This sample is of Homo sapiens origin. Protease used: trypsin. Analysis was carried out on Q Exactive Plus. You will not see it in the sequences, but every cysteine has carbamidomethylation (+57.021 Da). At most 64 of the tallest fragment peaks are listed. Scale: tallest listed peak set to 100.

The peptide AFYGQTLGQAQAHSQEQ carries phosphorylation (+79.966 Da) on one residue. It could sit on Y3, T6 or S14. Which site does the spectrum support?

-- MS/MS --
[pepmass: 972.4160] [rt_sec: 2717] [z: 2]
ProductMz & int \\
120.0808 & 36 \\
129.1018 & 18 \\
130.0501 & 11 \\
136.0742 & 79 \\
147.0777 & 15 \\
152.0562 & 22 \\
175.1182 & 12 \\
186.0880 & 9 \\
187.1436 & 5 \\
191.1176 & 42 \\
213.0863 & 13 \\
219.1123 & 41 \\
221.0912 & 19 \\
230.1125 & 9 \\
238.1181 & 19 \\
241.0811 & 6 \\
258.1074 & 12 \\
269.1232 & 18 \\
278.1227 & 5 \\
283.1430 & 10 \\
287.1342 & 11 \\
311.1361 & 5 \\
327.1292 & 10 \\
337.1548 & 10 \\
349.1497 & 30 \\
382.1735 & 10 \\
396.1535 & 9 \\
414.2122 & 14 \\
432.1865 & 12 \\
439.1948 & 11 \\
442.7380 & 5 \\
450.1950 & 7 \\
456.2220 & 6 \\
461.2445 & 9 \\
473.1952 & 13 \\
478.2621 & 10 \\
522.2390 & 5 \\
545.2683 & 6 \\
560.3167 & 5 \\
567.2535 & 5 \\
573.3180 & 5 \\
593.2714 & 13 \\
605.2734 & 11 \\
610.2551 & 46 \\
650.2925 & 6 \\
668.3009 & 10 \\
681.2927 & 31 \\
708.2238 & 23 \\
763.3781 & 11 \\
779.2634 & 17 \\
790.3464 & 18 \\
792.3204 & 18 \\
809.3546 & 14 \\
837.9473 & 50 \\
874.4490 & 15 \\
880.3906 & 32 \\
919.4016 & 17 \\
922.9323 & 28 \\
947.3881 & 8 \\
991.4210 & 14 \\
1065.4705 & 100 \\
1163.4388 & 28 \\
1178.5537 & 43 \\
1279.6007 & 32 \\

What is seen for y5+ at 708.2238, y6+ at 779.2634 and y10+ at 1163.4388 fits S14 and does not fit T6. Supporting ion data: y5+ at 708.2238, y6+ at 779.2634 and y10+ at 1163.4388. Fit: S14, not Y3. The site is S14: AFYGQTLGQAQAHS[Phospho]QEQ.

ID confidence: firm
Marked peaks: 120.08 imm F, 130.05 y1-NH3+, 136.07 imm Y, 147.08 y1+, 186.09 int. GQ, 191.12 a2+, 219.11 b2+, 221.09 int. YG, 230.11 int. QT, 258.11 y2-H2O+, 269.12 int. GQT-H2O, 283.14 int. FY-CO, 287.13 int. GQT, 311.14 int. FY, 349.15 int. YGQ, 382.17 b3+, 439.19 b4+, 450.20 int. YGQT, 473.20 y4-H3PO4+, 567.25 b5+, 610.26 y5-H3PO4+, 650.29 b6-H2O+, 668.30 b6+, 681.29 y6-H3PO4+, 708.22 y5+, 763.38 b7-H2O+, 779.26 y6+, 809.35 y7-H3PO4+, 880.39 y8-H3PO4+, 1065.47 y10-H3PO4+, 1163.44 y10+, 1178.55 y11-H3PO4+, 1279.60 y12-H3PO4+